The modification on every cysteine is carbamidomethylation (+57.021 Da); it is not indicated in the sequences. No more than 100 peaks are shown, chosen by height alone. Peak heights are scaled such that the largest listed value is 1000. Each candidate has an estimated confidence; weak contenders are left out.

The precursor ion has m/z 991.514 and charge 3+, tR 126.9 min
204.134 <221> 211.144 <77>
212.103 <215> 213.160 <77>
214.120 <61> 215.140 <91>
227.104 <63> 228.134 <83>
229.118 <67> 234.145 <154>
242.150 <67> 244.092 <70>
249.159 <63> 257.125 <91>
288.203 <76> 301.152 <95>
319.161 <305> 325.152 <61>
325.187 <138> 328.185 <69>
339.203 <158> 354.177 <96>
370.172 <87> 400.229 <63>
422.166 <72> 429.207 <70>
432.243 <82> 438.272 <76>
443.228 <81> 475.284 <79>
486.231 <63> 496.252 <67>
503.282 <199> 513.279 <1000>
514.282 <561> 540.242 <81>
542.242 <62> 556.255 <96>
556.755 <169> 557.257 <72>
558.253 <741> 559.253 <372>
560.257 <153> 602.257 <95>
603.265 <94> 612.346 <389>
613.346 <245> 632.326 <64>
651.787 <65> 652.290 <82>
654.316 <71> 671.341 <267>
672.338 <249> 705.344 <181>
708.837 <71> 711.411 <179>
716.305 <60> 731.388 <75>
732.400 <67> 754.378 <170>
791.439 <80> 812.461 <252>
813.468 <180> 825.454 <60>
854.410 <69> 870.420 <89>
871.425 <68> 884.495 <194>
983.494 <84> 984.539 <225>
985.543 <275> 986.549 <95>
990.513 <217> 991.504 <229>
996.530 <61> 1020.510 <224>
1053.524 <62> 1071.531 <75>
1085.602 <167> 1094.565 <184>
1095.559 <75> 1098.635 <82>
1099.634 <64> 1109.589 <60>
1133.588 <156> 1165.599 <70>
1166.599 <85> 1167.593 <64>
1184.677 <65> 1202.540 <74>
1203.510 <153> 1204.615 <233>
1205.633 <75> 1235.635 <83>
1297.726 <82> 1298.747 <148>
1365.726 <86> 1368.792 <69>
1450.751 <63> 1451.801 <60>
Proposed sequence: FDAHLAQAENLQALFVALNDQVFEIR
Probability correct: 0.90
Lower-ranked matches: none close
PTMs: none
Formula: C135H206N36O40
Cleavages seen: 8 of 25
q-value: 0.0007
Source protein: Serine/threonine-protein kinase mTOR (MTOR, P42345)
Measured neutral mass: 2971.520 Da
Order not shown by the fragments: F1-A8, E9-A13, F15-V16, N19-D20, Q21-E24, I25-R26
Peak assignments: 288.203 y2+, 791.439 y6+, 1020.510 y8+, 1133.588 y9+, 1204.615 y10+, 1450.751 y12+, 854.410 b8+, 705.344 b13++, 319.161 b6-H2O++, 540.242 b10-H2O++, 991.504 p+++

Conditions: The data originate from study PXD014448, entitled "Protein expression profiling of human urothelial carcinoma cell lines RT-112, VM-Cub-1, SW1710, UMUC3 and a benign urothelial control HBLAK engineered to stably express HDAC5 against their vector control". Species sampled: Homo sapiens. Conditions of this sample: strain: UM-UC-3; material: cultured cells; genotype: HDAC5 overexpression (lentiviral); health: urothelial carcinoma; medium: DMEM GlutaMAX with 10% fetal calf serum. Proteins were digested with trypsin. Instrument: Q Exactive (fragmentation by HCD).